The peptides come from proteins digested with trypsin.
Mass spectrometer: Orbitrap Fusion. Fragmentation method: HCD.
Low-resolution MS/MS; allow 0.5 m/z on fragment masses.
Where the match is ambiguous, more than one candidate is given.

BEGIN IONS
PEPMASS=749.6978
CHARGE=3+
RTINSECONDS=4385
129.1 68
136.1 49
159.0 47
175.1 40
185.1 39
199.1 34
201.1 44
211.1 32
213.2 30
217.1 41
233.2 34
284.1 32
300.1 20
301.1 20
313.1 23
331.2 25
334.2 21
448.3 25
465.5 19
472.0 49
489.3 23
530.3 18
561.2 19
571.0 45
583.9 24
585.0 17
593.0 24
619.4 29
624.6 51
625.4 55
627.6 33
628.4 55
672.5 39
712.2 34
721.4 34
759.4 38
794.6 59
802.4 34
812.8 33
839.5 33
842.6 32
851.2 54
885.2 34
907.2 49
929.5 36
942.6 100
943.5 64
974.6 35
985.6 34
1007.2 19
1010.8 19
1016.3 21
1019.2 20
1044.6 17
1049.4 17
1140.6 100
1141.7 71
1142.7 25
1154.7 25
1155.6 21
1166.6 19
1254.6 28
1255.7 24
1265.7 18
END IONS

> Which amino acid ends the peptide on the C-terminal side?
Arginine (R)

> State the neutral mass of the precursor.
Take the m/z, subtract 1.00728, multiply what remains by 3, and you get 2246.072 Da.

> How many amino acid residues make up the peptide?
It contains 18 residues.

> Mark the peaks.
175.1 y1; 489.3 y3; 942.6 y7; 472.0 y7^2+; 1140.6 y9; 571.0 y9^2+; 1254.6 y10; 627.6 y10^2+; 794.6 y12^2+; 851.2 y13^2+; 1016.3 y16^2+; 217.1 b2; 331.2 b3; 759.4 b13^2+; 1007.2 y16-H2O^2+; 313.1 b3-H2O; 530.3 b5-NH3 or y12^3+; 159.0 W immonium; 943.5 y7 iso1; 1141.7 y9 iso1; 1255.7 y10 iso1

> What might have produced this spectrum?
TDNSEIFWNPTPDIKQWR
Estimated confidence: almost certain

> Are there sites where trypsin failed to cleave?
Cleavage was missed after K15, for a total of 1.

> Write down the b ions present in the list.
b2, b3 and b13.

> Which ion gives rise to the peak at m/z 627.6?
m/z 627.6 is identified as y10^2+, representing the last 10 residues (NPTPDIKQWR), charge 2+.

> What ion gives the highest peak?
What appears at m/z 942.6 is y7, namely the last 7 residues (PDIKQWR), charge 1+.